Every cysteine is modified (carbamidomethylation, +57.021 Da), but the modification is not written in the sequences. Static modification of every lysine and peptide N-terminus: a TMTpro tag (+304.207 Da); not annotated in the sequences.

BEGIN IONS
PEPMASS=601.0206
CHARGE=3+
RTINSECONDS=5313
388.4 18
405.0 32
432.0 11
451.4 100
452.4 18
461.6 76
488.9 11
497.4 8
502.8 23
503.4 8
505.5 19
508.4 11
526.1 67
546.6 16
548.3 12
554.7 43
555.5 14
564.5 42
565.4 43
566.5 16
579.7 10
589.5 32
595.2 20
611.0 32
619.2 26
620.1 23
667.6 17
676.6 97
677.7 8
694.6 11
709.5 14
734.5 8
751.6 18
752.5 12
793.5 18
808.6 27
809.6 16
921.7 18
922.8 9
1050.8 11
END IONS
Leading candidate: LYQVLEGENK
Assignment confidence: almost certain, 99%
Precursor mass error: +6.7 ppm | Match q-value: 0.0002 | Species: Homo sapiens | Residues the ladder does not order: L1-Y2
Assigned peaks: 405.0 = b4++ | 432.0 = y5-H2O++ | 451.4 = y1+ | 452.4 = y1+ iso1 | 461.6 = b5++ | 497.4 = y6++ | 526.1 = b6++ | 554.7 = b7++ | 565.4 = y2+ | 566.5 = y2+ iso1 | 595.2 = p-H2O+++ | 611.0 = y8++ | 619.2 = b8++ | 694.6 = y3+ | 709.5 = b3+ | 734.5 = y4-NH3+ | 751.6 = y4+ | 808.6 = b4+ | 809.6 = b4+ iso1 | 921.7 = b5+ | 922.8 = b5+ iso1 | 1050.8 = b6+

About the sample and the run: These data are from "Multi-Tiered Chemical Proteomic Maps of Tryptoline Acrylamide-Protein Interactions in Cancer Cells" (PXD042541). Organism: Homo sapiens. Conditions of this sample: strain: Ramos; material: cells. Protease: trypsin. The peptide ions were fragmented by CID. Fragment masses are of low resolution, good to about 0.5 m/z.